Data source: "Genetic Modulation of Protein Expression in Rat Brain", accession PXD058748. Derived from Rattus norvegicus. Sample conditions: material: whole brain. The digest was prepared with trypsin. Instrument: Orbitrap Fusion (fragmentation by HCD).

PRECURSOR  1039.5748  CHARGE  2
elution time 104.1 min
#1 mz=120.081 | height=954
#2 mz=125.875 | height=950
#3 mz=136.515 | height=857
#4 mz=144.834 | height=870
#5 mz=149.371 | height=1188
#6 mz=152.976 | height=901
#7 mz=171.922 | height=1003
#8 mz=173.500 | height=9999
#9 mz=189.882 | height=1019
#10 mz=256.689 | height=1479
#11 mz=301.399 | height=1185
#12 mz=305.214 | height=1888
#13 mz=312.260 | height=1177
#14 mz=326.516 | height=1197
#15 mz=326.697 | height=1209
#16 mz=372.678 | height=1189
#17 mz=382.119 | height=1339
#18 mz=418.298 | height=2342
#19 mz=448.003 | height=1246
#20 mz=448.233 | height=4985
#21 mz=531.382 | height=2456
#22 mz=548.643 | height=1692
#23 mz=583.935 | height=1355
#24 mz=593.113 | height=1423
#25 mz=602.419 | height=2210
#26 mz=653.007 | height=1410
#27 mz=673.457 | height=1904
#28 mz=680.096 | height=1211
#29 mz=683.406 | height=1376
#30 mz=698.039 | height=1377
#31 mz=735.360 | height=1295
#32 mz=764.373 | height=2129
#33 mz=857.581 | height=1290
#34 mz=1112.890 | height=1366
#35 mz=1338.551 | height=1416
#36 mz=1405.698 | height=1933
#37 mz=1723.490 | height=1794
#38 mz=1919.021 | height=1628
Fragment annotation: 448.233: y3, 1405.698: y12, 418.298: b1, 531.382: b2, 602.419: b3, 673.457: b4, 857.581: b6, 305.214: tag ion
Suggested sequence: (tmtpro)-ILAAAIEVLSTEDC(cam)IR 90%
PTMs: a TMTpro tag on the N-terminus and carbamidomethylation on C14; Error: -3.0 ppm; Backbone bonds with an ion: 6 of 15; Protein match: Probable proline--tRNA ligase, mitochondrial (Pars2, Q5M7W7); Protein positions: 347-362; Species: Rattus norvegicus; Order not shown by the fragments: A5-I6, E7-D13, C14-R16